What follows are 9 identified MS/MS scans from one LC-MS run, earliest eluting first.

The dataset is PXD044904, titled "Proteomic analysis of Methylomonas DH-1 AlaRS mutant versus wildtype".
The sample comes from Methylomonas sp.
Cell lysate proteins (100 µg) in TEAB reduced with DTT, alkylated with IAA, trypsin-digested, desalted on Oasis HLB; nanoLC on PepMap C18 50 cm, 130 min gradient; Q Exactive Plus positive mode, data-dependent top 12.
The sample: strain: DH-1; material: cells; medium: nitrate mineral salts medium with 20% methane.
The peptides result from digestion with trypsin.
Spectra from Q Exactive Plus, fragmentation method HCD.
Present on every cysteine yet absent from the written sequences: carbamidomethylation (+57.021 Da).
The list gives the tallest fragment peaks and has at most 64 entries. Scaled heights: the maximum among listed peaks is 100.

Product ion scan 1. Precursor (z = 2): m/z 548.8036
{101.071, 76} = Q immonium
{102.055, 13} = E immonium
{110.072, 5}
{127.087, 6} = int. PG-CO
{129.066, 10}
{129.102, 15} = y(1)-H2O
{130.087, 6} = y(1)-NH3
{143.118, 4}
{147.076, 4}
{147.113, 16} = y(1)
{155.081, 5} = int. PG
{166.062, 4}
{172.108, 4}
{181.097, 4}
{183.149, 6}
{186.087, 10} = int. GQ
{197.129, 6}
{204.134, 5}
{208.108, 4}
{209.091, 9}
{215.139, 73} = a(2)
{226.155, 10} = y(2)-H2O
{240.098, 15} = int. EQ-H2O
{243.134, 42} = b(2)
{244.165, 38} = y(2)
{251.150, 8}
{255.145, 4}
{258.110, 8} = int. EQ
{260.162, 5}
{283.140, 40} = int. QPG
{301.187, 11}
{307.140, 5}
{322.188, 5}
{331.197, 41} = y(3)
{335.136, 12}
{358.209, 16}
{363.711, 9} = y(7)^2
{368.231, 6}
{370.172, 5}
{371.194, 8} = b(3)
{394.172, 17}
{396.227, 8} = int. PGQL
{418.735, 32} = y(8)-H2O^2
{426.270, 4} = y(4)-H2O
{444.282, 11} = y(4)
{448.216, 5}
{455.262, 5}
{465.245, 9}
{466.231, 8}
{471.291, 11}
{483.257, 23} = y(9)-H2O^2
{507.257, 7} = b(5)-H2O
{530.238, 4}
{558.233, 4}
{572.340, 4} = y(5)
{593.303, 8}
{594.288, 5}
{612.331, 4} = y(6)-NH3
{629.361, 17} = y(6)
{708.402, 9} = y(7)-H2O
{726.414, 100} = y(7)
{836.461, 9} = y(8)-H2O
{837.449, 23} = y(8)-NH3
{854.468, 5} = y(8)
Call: LEQPGQLSPK
Probability: 99%
Runners-up: none

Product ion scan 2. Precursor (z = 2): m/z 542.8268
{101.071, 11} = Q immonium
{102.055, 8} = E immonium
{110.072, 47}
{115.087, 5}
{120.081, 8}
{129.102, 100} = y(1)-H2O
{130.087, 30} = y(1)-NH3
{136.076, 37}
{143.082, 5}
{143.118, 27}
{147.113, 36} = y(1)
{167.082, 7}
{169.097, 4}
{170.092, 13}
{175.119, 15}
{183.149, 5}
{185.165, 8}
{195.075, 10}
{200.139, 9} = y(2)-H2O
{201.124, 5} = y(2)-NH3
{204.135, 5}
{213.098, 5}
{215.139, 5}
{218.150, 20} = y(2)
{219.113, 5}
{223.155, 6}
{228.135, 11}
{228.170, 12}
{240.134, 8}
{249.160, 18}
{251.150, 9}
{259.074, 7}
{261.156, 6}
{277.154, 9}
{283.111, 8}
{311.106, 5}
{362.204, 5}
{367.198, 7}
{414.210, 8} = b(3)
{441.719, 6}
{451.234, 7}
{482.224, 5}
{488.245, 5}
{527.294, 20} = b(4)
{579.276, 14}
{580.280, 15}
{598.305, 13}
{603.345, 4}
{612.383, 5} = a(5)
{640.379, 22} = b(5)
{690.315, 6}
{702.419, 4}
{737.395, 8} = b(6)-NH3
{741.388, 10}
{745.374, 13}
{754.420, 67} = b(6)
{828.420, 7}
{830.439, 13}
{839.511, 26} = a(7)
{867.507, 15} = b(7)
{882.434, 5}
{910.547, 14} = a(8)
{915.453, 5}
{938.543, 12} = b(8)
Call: RQELLNLAK
Probability: 99%
Runners-up: none

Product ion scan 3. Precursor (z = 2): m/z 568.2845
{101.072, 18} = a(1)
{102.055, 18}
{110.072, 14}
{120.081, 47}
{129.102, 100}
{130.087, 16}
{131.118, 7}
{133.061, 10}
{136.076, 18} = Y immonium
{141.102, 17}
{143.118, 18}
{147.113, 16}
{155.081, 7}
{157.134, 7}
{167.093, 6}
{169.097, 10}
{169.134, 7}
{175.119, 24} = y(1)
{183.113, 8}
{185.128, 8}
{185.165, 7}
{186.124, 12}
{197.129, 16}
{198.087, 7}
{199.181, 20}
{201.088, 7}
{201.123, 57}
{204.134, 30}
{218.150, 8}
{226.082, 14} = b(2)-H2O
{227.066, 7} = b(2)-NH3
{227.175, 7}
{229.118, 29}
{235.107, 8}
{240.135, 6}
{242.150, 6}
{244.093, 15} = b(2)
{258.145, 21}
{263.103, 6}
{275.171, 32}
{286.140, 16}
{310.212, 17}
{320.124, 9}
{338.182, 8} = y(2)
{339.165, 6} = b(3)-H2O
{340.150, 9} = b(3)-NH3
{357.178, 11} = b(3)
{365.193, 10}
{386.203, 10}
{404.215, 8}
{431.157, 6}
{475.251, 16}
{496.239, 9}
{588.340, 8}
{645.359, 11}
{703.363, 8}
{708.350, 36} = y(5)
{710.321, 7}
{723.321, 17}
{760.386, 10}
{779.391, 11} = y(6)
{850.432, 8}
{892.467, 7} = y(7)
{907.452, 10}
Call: QDLAPLCYR
Probability: 99%
Runners-up: none

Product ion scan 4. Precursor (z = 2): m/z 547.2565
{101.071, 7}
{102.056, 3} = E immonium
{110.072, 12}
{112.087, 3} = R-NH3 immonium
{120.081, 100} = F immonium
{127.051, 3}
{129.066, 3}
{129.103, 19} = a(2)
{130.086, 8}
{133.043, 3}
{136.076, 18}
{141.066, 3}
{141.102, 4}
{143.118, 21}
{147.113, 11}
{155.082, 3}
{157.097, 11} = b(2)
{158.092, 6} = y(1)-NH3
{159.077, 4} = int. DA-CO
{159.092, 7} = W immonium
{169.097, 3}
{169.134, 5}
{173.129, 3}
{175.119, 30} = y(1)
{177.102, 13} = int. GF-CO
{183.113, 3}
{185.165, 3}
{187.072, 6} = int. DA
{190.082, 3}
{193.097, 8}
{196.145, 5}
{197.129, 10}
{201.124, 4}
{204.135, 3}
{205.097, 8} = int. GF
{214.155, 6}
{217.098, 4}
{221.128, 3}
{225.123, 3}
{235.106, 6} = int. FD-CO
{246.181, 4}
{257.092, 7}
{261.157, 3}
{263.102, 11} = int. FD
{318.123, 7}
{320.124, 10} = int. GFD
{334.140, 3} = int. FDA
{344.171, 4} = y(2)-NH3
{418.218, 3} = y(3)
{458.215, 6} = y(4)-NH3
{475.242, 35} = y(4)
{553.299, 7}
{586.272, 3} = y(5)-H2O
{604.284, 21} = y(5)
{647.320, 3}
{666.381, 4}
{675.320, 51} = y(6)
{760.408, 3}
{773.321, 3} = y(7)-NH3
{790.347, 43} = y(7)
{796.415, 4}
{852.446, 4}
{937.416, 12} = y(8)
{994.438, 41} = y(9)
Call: VGFDAEGGWR
Probability: 99%
Runners-up: none

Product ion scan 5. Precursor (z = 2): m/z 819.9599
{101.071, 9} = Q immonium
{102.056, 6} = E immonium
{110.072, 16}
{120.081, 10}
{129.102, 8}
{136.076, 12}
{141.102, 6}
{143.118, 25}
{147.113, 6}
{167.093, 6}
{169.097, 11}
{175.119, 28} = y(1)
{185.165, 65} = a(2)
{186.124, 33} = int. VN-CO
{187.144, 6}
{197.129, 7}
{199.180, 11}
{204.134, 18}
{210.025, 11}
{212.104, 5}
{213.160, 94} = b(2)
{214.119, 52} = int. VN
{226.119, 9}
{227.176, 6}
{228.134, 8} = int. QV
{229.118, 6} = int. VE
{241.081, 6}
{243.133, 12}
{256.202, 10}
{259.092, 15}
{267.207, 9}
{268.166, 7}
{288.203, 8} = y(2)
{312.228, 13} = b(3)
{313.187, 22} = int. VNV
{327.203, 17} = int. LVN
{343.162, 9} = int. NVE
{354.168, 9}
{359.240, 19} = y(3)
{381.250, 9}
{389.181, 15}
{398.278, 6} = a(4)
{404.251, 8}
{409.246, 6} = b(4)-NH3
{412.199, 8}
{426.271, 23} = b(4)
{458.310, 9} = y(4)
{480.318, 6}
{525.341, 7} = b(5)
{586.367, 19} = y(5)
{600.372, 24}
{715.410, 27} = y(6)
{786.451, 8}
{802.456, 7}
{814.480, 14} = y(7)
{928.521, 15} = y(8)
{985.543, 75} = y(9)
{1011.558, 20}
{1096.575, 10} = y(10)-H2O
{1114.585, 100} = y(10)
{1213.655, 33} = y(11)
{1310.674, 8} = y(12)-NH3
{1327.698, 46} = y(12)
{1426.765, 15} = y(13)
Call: VLVNVEGNVEQVALR
Probability: 99%
Runners-up: none

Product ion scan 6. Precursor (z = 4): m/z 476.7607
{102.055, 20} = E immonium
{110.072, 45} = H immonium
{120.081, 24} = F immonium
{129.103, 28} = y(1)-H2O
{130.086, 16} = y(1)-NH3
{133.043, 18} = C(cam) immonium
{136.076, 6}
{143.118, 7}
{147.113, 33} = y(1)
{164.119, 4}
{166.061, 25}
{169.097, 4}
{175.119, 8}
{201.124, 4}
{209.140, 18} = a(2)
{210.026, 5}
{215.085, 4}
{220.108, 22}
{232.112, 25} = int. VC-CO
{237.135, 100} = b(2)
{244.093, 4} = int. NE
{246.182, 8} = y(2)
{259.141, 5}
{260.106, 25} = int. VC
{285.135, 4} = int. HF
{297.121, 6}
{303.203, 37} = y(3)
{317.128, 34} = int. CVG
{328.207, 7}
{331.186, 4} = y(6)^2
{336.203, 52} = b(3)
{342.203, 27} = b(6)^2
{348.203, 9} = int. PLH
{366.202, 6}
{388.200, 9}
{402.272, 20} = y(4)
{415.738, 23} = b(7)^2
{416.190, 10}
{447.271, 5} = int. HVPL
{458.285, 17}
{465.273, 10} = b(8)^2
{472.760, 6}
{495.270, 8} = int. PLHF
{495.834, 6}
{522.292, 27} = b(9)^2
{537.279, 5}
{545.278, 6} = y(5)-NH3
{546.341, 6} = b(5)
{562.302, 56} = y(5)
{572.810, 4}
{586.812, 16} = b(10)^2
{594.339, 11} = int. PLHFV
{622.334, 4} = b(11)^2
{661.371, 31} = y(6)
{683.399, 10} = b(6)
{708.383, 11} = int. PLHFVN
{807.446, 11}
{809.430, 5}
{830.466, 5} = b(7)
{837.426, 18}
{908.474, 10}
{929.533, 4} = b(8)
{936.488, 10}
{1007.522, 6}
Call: VHVPLHFVNEAVCVGVK
Probability: 99%
Runners-up: none

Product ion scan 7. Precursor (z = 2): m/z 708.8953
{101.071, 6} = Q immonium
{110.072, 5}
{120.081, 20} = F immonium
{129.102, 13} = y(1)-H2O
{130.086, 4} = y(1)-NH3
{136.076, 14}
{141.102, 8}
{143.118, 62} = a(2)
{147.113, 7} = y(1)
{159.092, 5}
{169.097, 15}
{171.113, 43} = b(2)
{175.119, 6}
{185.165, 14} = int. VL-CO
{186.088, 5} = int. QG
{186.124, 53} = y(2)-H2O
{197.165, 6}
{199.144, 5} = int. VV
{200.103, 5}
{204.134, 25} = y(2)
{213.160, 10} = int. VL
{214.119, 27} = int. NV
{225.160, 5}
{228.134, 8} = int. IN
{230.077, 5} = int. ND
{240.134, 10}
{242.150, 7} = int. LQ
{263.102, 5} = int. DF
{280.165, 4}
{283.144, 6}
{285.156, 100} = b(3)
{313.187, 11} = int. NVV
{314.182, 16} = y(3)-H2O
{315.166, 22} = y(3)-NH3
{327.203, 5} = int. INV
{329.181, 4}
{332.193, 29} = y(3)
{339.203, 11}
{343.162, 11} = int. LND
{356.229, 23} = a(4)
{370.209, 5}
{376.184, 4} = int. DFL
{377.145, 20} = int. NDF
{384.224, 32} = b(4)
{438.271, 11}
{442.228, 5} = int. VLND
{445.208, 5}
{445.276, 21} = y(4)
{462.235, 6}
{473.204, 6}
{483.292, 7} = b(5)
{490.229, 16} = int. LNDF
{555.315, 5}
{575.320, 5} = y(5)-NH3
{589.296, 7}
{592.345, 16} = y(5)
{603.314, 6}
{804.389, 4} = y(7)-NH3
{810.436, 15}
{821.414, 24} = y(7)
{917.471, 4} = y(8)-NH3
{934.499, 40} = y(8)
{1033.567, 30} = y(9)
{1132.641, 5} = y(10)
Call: GINVVLNDFLQGK
Probability: 99%
Runners-up: none

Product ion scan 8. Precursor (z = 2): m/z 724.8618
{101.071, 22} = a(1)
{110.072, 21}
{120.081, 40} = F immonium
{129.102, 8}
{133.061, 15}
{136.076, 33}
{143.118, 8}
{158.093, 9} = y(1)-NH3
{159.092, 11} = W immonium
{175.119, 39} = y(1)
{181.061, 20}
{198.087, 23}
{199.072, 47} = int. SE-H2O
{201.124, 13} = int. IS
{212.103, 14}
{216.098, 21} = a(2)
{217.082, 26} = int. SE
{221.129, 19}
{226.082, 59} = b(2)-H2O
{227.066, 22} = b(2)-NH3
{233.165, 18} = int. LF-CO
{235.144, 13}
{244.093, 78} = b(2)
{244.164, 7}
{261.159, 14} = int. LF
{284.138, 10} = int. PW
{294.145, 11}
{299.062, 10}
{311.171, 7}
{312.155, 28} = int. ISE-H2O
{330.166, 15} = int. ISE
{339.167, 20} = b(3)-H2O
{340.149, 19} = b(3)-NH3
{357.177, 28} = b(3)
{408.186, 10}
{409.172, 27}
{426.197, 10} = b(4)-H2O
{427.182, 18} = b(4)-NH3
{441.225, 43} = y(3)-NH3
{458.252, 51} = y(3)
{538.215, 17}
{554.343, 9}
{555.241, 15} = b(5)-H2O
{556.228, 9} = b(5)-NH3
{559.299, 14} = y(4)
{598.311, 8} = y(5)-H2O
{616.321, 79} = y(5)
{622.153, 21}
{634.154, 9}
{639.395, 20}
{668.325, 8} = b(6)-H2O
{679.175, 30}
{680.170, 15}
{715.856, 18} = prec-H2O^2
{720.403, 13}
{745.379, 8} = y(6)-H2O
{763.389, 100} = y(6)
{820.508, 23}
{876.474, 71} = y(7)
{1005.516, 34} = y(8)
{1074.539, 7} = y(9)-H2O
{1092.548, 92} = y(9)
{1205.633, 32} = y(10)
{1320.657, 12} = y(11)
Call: QDISELFGTPWR
Probability: 99%
Runners-up: none

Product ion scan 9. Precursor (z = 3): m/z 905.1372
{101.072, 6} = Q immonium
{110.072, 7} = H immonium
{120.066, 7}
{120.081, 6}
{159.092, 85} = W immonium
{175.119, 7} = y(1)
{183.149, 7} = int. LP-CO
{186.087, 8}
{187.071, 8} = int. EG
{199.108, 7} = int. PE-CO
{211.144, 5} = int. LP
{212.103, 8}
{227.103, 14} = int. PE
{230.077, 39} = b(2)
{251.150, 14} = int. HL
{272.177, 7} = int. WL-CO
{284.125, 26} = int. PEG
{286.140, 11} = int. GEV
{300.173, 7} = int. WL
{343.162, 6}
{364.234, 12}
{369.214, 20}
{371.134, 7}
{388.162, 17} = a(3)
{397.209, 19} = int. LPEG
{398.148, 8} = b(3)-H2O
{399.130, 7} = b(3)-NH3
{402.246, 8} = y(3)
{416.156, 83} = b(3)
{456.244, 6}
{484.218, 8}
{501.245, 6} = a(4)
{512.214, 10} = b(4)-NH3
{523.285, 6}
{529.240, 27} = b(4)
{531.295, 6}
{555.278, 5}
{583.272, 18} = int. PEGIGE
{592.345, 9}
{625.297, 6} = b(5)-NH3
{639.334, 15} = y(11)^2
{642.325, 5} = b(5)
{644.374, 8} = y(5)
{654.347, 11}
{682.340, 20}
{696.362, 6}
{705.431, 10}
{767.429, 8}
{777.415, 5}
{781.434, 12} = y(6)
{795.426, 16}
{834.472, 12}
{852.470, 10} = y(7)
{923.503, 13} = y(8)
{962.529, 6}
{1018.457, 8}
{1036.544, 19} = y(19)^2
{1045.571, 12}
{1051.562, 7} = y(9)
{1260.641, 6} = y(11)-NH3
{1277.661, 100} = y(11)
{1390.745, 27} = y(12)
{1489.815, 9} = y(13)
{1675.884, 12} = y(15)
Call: DNWLLPEGIGEVLPEQAAHLENLR
Probability: 99%
Runners-up: none